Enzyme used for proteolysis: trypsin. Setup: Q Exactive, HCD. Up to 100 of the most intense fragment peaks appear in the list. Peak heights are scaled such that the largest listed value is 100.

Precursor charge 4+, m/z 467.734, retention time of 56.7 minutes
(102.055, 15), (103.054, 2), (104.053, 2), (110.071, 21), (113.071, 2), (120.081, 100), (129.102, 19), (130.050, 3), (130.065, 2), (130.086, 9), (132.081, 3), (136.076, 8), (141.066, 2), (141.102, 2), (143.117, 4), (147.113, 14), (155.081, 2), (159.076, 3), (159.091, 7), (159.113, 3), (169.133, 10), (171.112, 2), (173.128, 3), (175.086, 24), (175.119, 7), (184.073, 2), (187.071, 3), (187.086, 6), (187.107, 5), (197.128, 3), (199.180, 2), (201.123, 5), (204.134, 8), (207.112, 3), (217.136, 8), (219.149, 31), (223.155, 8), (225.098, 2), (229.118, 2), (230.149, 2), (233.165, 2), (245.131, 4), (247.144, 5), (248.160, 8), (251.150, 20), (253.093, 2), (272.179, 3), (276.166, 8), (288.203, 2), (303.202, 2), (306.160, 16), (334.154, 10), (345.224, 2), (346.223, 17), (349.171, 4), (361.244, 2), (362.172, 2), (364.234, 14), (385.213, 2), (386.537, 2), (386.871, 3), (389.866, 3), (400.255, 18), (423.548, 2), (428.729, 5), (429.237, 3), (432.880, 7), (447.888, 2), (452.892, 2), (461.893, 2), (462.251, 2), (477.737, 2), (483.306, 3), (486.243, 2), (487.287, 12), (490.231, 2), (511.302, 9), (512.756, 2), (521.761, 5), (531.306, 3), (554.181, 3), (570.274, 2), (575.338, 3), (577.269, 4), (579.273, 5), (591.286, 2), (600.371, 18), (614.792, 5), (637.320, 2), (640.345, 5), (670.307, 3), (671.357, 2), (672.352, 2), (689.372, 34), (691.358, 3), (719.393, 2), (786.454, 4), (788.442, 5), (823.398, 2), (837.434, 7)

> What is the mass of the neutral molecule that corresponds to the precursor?
First m/z − 1.00728, then × 4: 1866.907 Da.

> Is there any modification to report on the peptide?
No, nothing to report.

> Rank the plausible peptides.
HLLFEADADHDDKLTK
Confidence in the match: confident
Other contenders: none

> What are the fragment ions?
102.055 -> imm. E, 110.071 -> imm. H, 120.081 -> imm. F, 129.102 -> y_1-H2O, 130.086 -> y_1-NH3, 147.113 -> y_1, 223.155 -> a_2, 230.149 -> y_2-H2O, 248.160 -> y_2, 251.150 -> b_2, 346.223 -> b_3-H2O, 361.244 -> y_3, 364.234 -> b_3, 428.729 -> y_7^2, 483.306 -> a_4, 486.243 -> y_8^2, 511.302 -> b_4, 512.756 -> y_9-H2O^2, 521.761 -> y_9^2, 570.274 -> y_10-H2O^2, 579.273 -> y_10^2, 614.792 -> y_11^2, 640.345 -> b_5, 670.307 -> y_12-H2O^2, 719.393 -> y_6

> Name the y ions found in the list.
y1, y2, y3, y6, y7, y8, y9, y10 and y11.